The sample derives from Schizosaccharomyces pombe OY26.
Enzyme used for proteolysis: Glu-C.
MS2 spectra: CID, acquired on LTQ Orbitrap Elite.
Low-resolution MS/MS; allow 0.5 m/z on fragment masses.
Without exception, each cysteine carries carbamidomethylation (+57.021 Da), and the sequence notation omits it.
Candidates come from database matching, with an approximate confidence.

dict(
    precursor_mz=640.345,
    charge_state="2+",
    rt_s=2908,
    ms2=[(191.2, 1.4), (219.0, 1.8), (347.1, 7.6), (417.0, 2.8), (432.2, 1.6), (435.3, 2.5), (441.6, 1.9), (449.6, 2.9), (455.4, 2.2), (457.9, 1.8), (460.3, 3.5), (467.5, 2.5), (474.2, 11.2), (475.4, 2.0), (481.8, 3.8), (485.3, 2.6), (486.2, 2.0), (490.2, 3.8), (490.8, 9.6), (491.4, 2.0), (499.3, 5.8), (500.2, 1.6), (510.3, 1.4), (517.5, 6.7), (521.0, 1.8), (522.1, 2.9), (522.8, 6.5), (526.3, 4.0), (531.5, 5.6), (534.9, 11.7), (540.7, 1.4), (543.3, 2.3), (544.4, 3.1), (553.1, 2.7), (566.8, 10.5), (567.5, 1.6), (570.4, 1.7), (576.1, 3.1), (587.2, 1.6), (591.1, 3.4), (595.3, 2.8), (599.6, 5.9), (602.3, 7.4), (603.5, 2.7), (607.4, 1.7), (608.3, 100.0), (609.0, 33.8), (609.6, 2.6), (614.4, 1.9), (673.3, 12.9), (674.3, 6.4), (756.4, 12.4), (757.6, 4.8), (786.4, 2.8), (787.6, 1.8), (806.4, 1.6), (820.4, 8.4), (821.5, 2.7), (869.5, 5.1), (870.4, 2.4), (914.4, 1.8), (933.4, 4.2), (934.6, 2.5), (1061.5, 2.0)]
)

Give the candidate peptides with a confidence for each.
#1 FAQLM[+15.9949]AKRVAE | 0.99

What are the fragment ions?
347.1 b3, 460.3 b4, 474.2 y4, 475.4 y4 iso1, 566.8 y10(2+) or b10(2+), 602.3 y5, 603.5 y5 iso1, 673.3 y6, 674.3 y6 iso1, 806.4 b7, 820.4 y7, 821.5 y7 iso1, 933.4 y8

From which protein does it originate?
Small ribosomal subunit protein eS6B (rps602, Q9C0Z7), residues 211 to 221; the same sequence is also encoded elsewhere (other genes: 1).

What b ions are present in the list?
b3, b4 and b7.